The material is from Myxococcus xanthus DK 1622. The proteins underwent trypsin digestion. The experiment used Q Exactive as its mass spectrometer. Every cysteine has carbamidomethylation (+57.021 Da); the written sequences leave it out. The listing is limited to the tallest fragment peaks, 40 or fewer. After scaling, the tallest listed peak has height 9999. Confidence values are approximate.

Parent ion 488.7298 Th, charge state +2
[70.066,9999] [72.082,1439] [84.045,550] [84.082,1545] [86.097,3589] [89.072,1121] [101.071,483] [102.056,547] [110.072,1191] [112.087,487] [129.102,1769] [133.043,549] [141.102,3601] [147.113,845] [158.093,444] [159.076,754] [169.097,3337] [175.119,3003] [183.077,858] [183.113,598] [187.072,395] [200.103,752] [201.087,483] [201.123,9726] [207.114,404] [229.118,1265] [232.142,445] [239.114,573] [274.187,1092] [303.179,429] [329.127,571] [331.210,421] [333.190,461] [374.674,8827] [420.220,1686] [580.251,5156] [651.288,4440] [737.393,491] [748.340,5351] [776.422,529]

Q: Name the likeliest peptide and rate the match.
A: DLPACSASR
Confidence: 99%

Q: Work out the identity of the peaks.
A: 70.066 [immonium P], 86.097 [immonium L/I], 112.087 [immonium R-17], 133.043 [immonium C(cam)], 141.102 [internal PA-28], 158.093 [y1-17], 159.076 [internal SA], 169.097 [internal PA], 175.119 [y1], 201.123 [a2], 229.118 [b2], 329.127 [internal PAC], 333.190 [y3], 374.674 [y7^2], 420.220 [y4], 580.251 [y5], 651.288 [y6], 748.340 [y7]

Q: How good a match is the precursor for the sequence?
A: Calculation gives m/z 488.7295, hence an error of +0.7 ppm.

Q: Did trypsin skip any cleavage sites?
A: No, none.

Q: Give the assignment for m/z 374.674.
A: m/z 374.674 is due to y7^2, that is, the last 7 residues (PACSASR), charge 2+.